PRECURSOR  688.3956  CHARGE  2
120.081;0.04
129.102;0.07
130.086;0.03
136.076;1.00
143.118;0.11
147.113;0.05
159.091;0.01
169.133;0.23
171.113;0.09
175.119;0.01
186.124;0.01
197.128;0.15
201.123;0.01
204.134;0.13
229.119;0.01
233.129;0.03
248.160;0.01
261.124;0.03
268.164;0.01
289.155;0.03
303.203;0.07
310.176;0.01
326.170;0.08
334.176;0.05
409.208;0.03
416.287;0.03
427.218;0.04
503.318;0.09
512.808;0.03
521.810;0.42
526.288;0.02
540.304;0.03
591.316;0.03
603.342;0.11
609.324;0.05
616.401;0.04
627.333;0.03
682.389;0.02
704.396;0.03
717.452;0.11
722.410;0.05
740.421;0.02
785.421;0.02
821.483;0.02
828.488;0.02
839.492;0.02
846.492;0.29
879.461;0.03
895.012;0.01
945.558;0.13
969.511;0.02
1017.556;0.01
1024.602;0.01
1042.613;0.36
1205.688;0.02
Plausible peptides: {"GLYPVETISIVGK": "99%"}
Modified residues: none
Calculated monoisotopic mass: 1374.7759 Da
Error: +0.6 ppm
Matched intensity: 88%
Bonds covered: 11 of 12
Measured neutral mass: 1374.777 Da
Residues whose order the peaks leave open: G1-L2
Labelled peaks:
- y1, 147.113
- y2, 204.134
- y3, 303.203
- y4, 416.287
- y5, 503.318
- y6, 616.401
- y7, 717.452
- y8, 846.492
- y9, 945.558
- y10, 1042.613
- y10++, 521.810
- y11++, 603.342
- b2, 171.113
- b3, 334.176
- y1-H2O, 129.102
- y1-NH3, 130.086
- y2-H2O, 186.124
- y8-H2O, 828.488
- y10-H2O, 1024.602
- y10-H2O++, 512.808
- a2, 143.118
- int PV-CO, 169.133
- int PV, 197.128
- int IS, 201.123
- int VE, 229.119
- int YP-CO, 233.129
- int YP, 261.124
- int PVE, 326.170
- int PVET, 427.218
- int PVETI, 540.304
- int PVETIS, 627.333
- immonium Y, 136.076

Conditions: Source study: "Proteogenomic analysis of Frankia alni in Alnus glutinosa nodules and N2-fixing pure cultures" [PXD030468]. Sample details: organism: Frankia alni; strain: ACN14a. Proteolytic enzyme: trypsin. MS/MS acquired on Q Exactive HF.